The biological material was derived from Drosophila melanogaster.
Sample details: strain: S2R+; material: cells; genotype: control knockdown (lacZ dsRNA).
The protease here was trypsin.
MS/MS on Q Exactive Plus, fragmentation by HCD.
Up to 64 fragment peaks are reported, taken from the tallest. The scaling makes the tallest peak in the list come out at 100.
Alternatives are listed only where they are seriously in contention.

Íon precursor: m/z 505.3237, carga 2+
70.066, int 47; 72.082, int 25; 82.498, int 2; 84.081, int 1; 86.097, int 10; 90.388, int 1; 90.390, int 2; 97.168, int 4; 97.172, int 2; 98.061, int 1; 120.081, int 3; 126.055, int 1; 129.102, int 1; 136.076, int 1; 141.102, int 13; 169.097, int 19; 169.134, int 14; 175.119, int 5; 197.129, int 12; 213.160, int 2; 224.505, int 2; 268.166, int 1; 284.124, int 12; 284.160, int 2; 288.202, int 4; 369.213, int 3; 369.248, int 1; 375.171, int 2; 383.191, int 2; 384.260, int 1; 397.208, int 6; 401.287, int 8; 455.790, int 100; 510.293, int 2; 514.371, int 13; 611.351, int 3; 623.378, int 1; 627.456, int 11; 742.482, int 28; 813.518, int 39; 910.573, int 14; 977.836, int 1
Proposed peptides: {"VPADLILLR": "95%", "VPADILLLR": "5%"}
The I/L forms fit the peaks equally well.
Molecular formula: C47H84N12O12 | Share of listed intensity explained: 92% | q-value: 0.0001 | Precursor neutral mass: 1008.633 Da
Peaks accounted for (first sequence): P immonium = 70.07, V immonium = 72.08, L/I immonium = 86.10, internal PA-CO = 141.10, internal PA = 169.10, a2 = 169.13, y1 = 175.12, b2 = 197.13, b3 = 268.17, internal PAD = 284.12, y2 = 288.20, b4 = 383.19, y3-NH3 = 384.26, internal PADL = 397.21, y3 = 401.29, y8^2 = 455.79, internal PADLI = 510.29, y4 = 514.37, internal PADLIL = 623.38, y5 = 627.46, y6 = 742.48, y7 = 813.52, y8 = 910.57